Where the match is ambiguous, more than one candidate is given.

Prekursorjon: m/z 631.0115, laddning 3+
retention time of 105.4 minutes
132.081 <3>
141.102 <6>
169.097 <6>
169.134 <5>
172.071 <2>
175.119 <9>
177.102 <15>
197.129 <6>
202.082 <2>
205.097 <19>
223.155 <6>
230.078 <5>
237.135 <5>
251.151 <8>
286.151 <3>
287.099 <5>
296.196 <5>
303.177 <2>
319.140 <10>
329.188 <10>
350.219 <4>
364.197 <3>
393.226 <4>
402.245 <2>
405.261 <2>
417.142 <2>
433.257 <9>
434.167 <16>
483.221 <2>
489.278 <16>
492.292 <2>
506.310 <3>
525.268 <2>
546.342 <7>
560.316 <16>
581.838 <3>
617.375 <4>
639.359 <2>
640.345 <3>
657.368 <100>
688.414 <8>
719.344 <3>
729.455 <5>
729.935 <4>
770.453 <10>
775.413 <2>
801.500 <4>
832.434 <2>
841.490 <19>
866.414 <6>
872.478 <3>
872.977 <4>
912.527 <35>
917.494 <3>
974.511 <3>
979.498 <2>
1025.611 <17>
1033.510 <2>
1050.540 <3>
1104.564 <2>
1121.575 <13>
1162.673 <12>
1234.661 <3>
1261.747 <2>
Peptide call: FGNDPVVHIAALPASVQR 99%
Modified residues: none; Molecular formula: C85H135N25O24; Precursor neutral mass: 1890.013 Da; Order not shown by the fragments: P5-V6
Peaks accounted for: {"PA-CO internal": 141.102, "PA internal": 169.097, "PV-CO internal": 169.134, "GN internal": 172.071, "y1+": 175.119, "a2+": 177.102, "PV internal": 197.129, "ND-CO internal": 202.082, "b2+": 205.097, "HI-CO internal": 223.155, "ND internal": 230.078, "VH internal": 237.135, "HI internal": 251.151, "y2-NH3+": 286.151, "GND internal": 287.099, "PVV internal": 296.196, "y2+": 303.177, "b3+": 319.140, "y6++": 329.188, "VHI internal": 350.219, "HIAA internal": 393.226, "y3+": 402.245, "b4-NH3+": 417.142, "PVVH internal": 433.257, "b4+": 434.167, "y4+": 489.278, "PVVHI internal": 546.342, "y5+": 560.316, "y11++": 581.838, "PVVHIA internal": 617.375, "y6-H2O+": 639.359, "y6-NH3+": 640.345, "y6+": 657.368, "y7+": 770.453, "y8+": 841.490, "b8+": 866.414, "y17++": 872.478, "y17++ iso1": 872.977, "y9+": 912.527, "b9+": 979.498, "y10+": 1025.611, "b10-NH3+": 1033.510, "b10+": 1050.540, "b11+": 1121.575, "y11+": 1162.673, "b12+": 1234.661, "y12+": 1261.747}

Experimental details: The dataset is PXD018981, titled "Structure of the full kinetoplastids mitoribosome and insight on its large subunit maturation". Species in the dataset: Leishmania tarentolae and Trypanosoma cruzi cruzi. The protease here was trypsin. Data acquired on Q Exactive.